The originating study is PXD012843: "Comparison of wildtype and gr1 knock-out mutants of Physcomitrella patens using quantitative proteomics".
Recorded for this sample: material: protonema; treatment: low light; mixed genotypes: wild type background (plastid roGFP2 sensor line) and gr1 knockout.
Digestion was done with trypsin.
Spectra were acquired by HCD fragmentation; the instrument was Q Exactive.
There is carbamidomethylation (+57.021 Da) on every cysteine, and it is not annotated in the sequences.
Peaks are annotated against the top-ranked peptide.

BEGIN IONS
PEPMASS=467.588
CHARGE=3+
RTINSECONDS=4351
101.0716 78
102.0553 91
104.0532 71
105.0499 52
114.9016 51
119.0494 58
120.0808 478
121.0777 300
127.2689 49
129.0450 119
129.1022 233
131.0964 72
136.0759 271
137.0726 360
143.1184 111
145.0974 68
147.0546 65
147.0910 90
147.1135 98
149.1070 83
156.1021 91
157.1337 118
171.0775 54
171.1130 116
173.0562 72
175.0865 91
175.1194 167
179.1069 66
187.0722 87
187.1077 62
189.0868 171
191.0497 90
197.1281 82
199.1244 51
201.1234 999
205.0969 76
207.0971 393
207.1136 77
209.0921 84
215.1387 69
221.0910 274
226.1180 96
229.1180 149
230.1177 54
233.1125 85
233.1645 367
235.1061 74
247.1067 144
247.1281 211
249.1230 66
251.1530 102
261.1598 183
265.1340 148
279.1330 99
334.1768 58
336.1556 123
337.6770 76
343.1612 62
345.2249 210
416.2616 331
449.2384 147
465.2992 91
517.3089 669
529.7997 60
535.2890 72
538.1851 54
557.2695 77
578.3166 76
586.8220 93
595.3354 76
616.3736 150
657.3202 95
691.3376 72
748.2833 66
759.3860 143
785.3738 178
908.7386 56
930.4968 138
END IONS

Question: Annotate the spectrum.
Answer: 101.0716 [immonium Q], 102.0553 [immonium E], 175.1194 [y1], 201.1234 [a2], 229.1180 [b2], 343.1612 [b3], 345.2249 [y3], 416.2616 [y4], 517.3089 [y5], 529.7997 [y10²⁺], 578.3166 [y11-NH3²⁺], 586.8220 [y11²⁺], 616.3736 [y6], 657.3202 [b6], 785.3738 [b7], 930.4968 [y9]

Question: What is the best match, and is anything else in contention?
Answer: DINKGEQVTAGLR - 0.99

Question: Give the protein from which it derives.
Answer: Adenylyl cyclase-associated protein (LOC112281372, A9T3S4), residues 300 to 312.

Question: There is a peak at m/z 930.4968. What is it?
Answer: The identity of the m/z 930.4968 peak is y9: the last 9 residues (GEQVTAGLR), charge 1+.